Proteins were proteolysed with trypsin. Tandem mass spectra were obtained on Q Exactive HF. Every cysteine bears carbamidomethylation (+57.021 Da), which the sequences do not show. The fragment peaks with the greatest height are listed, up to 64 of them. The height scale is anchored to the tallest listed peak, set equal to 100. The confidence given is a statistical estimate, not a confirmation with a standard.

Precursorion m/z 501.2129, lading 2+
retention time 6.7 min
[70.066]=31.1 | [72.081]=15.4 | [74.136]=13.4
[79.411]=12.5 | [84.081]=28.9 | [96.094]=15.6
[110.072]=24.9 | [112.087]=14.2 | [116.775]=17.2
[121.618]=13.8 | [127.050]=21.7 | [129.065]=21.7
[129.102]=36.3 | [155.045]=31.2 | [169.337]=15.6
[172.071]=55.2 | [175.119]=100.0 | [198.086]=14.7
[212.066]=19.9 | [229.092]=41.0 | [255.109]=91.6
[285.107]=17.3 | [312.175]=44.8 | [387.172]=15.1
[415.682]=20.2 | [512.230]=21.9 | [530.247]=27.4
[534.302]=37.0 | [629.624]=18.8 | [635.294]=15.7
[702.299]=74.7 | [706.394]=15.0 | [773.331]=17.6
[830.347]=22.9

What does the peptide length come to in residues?
It has 9 residues.

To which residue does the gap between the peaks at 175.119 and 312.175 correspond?
The distance between the peaks is 137.056, which fits the residue mass of histidine (H), 137.059.

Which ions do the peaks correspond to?
* 110.07 = immonium H
* 112.09 = immonium R-NH3
* 129.07 = internal GA
* 155.05 = b2-NH3
* 172.07 = b2
* 175.12 = y1
* 212.07 = b3-NH3
* 229.09 = b3
* 312.18 = y2
* 387.17 = y6++
* 415.68 = y7++
* 530.25 = y3
* 702.30 = y5
* 773.33 = y6
* 830.35 = y7

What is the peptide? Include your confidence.
GNGAGDW[Dioxidation]HR
Confidence in the match: very likely
Close rivals: none

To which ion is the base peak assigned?
That peak, m/z 175.119, is y1: the last residue (R), charge 1+.

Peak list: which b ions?
b2 and b3.